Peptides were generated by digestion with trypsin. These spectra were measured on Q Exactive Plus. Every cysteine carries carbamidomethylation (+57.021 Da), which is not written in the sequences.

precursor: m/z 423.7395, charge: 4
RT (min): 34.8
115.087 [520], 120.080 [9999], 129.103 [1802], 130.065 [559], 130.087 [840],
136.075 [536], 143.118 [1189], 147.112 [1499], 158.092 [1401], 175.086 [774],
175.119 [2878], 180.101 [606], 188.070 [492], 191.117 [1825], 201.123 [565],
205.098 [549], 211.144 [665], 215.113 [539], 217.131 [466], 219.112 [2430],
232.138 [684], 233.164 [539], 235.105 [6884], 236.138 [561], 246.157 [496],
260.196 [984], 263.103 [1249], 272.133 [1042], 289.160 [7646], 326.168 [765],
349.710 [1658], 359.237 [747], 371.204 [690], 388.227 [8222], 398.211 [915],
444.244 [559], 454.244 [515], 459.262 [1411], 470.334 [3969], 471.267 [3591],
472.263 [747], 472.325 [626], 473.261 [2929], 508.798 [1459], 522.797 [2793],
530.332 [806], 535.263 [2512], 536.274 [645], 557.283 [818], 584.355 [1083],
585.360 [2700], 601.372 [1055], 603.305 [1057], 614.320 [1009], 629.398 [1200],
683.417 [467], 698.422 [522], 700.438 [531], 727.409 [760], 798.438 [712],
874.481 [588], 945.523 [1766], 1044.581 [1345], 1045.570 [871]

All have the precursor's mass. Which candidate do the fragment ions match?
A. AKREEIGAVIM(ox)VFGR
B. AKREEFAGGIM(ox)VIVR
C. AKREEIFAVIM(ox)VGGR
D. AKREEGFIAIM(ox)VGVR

(C)
b and y ion matches: 4 for A, 2 for B, 12 for C and 3 for D.

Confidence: 0.99
Peak identities: 120.080 [immonium F] | 158.092 [y1-NH3] | 175.119 [y1] | 191.117 [internal FA-CO] | 215.113 [y2-NH3] | 219.112 [internal FA] | 232.138 [y2] | 272.133 [y3-NH3] | 289.160 [y3] | 371.204 [y4-NH3] | 388.227 [y4] | 459.262 [internal VIM(ox)V] | 471.267 [y5-CH4SO] | 473.261 [b8(2+)] | 522.797 [b9(2+)] | 535.263 [y5] | 584.355 [y6-CH4SO] | 614.320 [b5] | 683.417 [y7-CH4SO] | 727.409 [b6] | 874.481 [b7] | 945.523 [b8] | 1044.581 [b9]